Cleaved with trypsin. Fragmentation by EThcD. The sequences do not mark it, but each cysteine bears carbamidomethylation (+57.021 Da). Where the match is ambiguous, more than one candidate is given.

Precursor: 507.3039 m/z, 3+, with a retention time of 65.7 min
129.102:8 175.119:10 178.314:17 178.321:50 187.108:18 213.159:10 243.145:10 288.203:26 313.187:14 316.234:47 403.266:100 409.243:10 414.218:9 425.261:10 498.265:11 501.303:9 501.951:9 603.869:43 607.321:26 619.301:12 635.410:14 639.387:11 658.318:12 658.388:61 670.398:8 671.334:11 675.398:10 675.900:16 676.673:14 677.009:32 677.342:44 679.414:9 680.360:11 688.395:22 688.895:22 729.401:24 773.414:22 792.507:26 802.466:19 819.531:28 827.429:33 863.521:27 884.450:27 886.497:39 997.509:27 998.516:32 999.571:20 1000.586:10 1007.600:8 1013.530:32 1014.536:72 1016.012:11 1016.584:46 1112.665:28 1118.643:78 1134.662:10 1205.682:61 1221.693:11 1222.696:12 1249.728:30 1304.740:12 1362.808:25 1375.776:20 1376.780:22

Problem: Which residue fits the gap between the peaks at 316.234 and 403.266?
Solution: The gap comes to 87.032. The residue that fits is serine (S), residue mass 87.032.

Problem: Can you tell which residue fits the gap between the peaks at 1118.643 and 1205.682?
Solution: The gap equals 87.039 and corresponds to serine (S), which has a residue mass of 87.032.

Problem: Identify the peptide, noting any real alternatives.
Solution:
1. KAVSTPGDILLHIR: confident

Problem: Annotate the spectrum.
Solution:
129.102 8 none
175.119 10 y1
178.314 17 none
178.321 50 none
187.108 18 internal VS
213.159 10 none
243.145 10 none
288.203 26 y2
313.187 14 none
316.234 47 c3
403.266 100 c4
409.243 10 z3
414.218 9 none
425.261 10 y3
498.265 11 none
501.303 9 parent-H2O³⁺
501.951 9 none
603.869 43 none
607.321 26 none
619.301 12 none
635.410 14 z5
639.387 11 none
658.318 12 none
658.388 61 c7
670.398 8 none
671.334 11 none
675.398 10 none
675.900 16 none
676.673 14 none
677.009 32 none
677.342 44 none
679.414 9 none
680.360 11 none
688.395 22 z13²⁺
688.895 22 z13²⁺ 13C
729.401 24 none
773.414 22 c8
792.507 26 none
802.466 19 none
819.531 28 none
827.429 33 none
863.521 27 z7
884.450 27 none
886.497 39 c9
997.509 27 none
998.516 32 none
999.571 20 none
1000.586 10 none
1007.600 8 none
1013.530 32 none
1014.536 72 none
1016.012 11 none
1016.584 46 y9-NH3
1112.665 28 c11
1118.643 78 z10
1134.662 10 y10
1205.682 61 z11
1221.693 11 y11
1222.696 12 y11 13C
1249.728 30 c12
1304.740 12 z12
1362.808 25 c13
1375.776 20 z13
1376.780 22 z13+H

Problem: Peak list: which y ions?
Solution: y1, y2, y3, y10 and y11.

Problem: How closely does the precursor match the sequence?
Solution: The m/z should be 507.3033 in theory, so the error is +1.1 ppm.

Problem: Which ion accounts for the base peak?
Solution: The annotation at m/z 403.266 is c4, which stands for the first 4 residues (KAVS), charge 1+.

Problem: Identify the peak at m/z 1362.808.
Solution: At m/z 1362.808: c13, corresponding to the first 13 residues (KAVSTPGDILLHI), charge 1+.